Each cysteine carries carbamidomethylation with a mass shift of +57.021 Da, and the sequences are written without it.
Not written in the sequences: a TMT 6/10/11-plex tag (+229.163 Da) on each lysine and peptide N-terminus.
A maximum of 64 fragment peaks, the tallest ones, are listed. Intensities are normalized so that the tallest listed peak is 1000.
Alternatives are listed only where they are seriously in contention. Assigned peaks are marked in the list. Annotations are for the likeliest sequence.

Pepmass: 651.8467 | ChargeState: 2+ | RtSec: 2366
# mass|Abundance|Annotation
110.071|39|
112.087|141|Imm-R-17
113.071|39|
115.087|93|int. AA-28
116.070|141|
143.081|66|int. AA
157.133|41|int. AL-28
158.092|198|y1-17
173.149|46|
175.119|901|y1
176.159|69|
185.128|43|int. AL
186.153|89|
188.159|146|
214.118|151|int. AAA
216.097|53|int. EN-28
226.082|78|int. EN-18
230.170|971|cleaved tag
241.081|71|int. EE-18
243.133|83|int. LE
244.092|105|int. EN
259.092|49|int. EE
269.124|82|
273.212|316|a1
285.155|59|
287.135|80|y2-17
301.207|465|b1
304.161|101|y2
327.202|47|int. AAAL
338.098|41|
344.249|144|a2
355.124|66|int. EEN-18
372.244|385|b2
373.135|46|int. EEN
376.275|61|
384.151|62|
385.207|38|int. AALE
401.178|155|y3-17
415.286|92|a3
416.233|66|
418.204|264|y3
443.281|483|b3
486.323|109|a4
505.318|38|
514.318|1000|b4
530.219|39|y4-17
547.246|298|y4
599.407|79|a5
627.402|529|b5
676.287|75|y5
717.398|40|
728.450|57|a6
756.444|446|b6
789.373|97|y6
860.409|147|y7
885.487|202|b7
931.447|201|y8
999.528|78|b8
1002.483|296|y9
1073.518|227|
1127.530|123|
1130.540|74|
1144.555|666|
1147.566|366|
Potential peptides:
1. AAAALEENER	high, 99%
PTMs: only the fixed ones
Molecular formula: C51[13C]4H92N15[15N]O20
Theoretical neutral mass: 1301.6778 Da
Intensity explained: 79%
Cleavages seen: 9 of 9
Residues whose order the peaks leave open: none

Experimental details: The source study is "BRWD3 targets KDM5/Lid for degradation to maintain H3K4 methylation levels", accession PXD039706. The sample was sourced from Drosophila melanogaster. Sample details: material: embryos; time: 18-24 h after egg laying; extract: anti-HA immunoprecipitation; mixed conditions: BRWD3-HA IP and Oregon-R control IP, 3 replicates each. Proteolytic enzyme: trypsin. The mass spectrometer used was Orbitrap Fusion, with HCD as the fragmentation method.